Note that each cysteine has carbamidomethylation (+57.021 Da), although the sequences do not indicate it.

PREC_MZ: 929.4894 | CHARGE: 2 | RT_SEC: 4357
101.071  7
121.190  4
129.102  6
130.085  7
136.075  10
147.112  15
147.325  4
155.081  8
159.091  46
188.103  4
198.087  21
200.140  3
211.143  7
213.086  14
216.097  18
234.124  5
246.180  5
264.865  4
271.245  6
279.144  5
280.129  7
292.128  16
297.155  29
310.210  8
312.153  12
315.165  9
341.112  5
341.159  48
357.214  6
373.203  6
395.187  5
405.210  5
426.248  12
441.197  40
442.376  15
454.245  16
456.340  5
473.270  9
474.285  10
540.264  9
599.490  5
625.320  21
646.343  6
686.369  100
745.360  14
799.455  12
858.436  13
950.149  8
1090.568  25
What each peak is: {"y1": 147.112, "y2": 246.180, "y4": 474.285, "y6": 686.369, "y7": 799.455, "y10": 1090.568, "b2": 216.097, "b3": 315.165, "y1-H2O": 129.102, "y1-NH3": 130.085, "y3-H2O": 357.214, "b2-H2O": 198.087, "b3-H2O": 297.155, "b4-NH3": 395.187, "a1": 101.071, "a2": 188.103, "int. PG": 155.081, "int. IP": 211.143, "int. PD": 213.086, "int. GYA": 292.128, "int. PDV": 312.153, "int. PGW": 341.159, "int. IGYA": 405.210, "int. PDVE": 441.197, "int. PGWI": 454.245, "int. PDVEV": 540.264, "imm. Y": 136.075, "imm. W": 159.091}
Potential peptides:
* QSVPGWIGYAIPDVEVK - near certain
PTMs: none
Chemical formula: C87H132N20O25
Cleavages seen: 8 of 16

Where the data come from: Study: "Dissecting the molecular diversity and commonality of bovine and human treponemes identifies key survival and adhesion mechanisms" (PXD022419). Proteolysis was carried out with trypsin. Acquired on Q Exactive.